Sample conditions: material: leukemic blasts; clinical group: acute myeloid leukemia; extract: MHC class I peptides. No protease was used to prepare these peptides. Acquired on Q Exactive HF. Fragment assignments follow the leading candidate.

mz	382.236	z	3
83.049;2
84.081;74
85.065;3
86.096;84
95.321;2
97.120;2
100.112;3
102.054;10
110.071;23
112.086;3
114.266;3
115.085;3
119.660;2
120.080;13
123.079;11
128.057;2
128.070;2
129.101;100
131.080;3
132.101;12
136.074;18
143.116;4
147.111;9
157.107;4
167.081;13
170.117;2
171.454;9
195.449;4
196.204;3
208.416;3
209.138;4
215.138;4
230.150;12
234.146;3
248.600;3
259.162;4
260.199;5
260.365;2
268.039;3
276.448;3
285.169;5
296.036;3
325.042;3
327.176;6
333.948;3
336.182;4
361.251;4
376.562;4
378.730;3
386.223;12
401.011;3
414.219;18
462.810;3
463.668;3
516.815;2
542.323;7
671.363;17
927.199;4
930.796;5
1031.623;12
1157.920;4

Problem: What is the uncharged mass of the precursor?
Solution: Using (m/z − 1.00728) × 3, the mass is 1143.686 Da.

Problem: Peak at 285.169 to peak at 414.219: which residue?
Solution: Gap 129.050: glutamate (E), residue mass 129.043.

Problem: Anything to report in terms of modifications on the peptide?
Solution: No, none to report.

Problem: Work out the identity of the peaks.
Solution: {"immonium K-NH3": 84.08, "immonium L/I": 86.10, "immonium E": 102.05, "immonium R-NH3": 112.09, "y1": 132.10, "y2": 260.20, "b2": 285.17, "b5-H2O++": 327.18, "b5++": 336.18, "y3": 361.25, "parent-NH3+++": 376.56, "a3": 386.22, "b3": 414.22, "b4": 542.32, "b5": 671.36}

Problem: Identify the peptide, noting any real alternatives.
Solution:
* RQEKEITKL, 0.99

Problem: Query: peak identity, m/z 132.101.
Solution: It is y1 at m/z 132.101: the last residue (L), charge 1+.

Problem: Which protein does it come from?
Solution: Early endosome antigen 1 (EEA1, Q15075), residues 1135 to 1143.

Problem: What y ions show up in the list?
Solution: y1, y2 and y3.

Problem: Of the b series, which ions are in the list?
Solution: b2, b3, b4 and b5.